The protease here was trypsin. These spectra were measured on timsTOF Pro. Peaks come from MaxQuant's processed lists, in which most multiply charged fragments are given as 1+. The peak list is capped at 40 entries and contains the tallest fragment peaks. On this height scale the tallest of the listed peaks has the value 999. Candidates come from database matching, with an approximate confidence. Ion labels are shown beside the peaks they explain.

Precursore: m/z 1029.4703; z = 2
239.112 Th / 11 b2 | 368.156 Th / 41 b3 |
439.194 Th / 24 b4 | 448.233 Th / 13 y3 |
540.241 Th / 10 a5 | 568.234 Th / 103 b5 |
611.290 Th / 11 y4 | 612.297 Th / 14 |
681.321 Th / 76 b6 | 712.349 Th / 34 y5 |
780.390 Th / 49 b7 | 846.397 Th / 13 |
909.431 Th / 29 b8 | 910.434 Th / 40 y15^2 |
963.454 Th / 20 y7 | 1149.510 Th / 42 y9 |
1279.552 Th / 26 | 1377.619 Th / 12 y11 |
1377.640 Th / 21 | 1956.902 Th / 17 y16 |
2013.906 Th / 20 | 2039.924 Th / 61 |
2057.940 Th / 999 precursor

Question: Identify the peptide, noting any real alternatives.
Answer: THEAEIVEGENHTYC[+57.0215]IR
Est. probability: 99%